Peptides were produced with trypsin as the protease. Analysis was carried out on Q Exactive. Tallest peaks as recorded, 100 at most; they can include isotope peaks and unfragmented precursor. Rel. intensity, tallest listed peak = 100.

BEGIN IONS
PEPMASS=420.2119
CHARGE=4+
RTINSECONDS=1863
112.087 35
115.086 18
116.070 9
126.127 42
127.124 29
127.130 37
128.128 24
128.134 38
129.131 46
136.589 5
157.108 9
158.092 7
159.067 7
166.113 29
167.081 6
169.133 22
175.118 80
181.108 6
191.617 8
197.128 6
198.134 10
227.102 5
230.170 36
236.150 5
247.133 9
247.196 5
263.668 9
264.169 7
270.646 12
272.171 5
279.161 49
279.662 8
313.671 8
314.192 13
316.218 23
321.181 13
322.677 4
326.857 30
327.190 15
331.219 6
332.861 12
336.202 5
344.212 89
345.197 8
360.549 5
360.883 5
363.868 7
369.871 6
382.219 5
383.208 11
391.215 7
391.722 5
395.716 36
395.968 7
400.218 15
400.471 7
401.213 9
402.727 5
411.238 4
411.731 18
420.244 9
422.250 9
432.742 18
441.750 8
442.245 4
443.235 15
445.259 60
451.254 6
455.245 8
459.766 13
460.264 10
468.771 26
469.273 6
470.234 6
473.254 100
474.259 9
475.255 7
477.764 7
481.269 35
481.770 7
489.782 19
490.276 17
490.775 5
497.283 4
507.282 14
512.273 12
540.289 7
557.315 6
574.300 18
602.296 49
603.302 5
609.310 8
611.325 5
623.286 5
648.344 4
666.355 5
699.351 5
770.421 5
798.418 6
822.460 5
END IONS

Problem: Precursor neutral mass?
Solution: Applying (m/z − 1.00728) × 4 yields 1676.818 Da.

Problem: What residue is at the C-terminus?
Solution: Arginine (R).

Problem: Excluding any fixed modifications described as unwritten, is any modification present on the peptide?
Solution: Yes, specifically a TMT 6/10/11-plex tag on the N-terminus and phosphorylation on S7.

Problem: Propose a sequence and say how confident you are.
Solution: (tmt)-NEEPVRS(ph)PERR - very strong

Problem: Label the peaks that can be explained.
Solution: imm R-NH3 112.087, tag reporter 126.127, tag reporter 127.124, tag reporter 127.130, tag reporter 128.128, tag reporter 128.134, tag reporter 129.131, y1-H2O 157.108, y1-NH3 158.092, y2²⁺ 166.113, internal PV-CO 169.133, y1 175.118, internal PV 197.128, internal EP 227.102, whole tag 230.170, y4-NH3²⁺ 270.646, y4²⁺ 279.161, y4²⁺ M+1 279.662, y5-H3PO4²⁺ 313.671, y2-NH3 314.192, a1 316.218, y2 331.219, b1 344.212, y6-H3PO4²⁺ 391.722, parent-H3PO4⁴⁺ 395.716, parent-H3PO4⁴⁺ M+1 395.968, y3-NH3 443.235, a2 445.259, b2-H2O 455.245, b2 473.254, b2 M+1 474.259, b6²⁺ 477.764, y8-H3PO4²⁺ 489.782, b7-H3PO4²⁺ 512.273, y4-NH3 540.289, y4 557.315, a3 574.300, b3 602.296, b3 M+1 603.302, b4 699.351, a5 770.421, b5 798.418

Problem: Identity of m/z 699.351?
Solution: At m/z 699.351 the ion is b4, which denotes the first 4 residues (NEEP), charge 1+.